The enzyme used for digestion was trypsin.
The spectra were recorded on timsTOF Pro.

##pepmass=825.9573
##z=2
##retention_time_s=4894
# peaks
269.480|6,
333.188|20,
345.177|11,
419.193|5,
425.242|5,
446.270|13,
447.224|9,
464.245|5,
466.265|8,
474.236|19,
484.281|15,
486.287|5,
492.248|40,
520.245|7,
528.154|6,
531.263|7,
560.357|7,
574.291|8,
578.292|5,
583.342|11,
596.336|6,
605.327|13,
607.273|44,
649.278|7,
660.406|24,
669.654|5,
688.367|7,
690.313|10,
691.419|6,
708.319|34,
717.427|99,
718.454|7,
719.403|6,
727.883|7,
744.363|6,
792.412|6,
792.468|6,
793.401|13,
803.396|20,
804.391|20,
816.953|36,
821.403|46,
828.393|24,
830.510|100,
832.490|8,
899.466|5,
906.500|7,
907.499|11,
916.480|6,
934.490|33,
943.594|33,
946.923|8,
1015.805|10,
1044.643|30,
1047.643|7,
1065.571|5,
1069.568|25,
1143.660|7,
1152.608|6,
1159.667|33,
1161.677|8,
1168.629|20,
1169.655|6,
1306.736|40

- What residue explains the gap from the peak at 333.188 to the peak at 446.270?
  The spacing comes out at 113.082. That corresponds to leucine or isoleucine (L/I), residue mass 113.084.

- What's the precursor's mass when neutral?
  1649.900 Da, from (m/z − 1.00728) × 2.

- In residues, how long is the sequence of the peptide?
  The peptide is 15 residues long.

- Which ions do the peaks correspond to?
  333.188 y3 +GTR, 446.270 y4 +L, 660.406 y6 +TL, 717.427 y7 +G, 830.510 y8 +L, 943.594 y9 +I, 1044.643 y10 +T, 1159.667 y11 +D, 1306.736 y12 +F, 345.177 b3 +SEK, 492.248 b4 +F, 607.273 b5 +D, 708.319 b6 +T, 821.403 b7 +I, 934.490 b8 +L, 474.236 b4-18, 690.313 b6-18, 803.396 b7-18, 916.480 b8-18, 906.500 a8, 816.953 parent-18(2+)

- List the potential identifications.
  SEKFDTILGTLLGTR, confident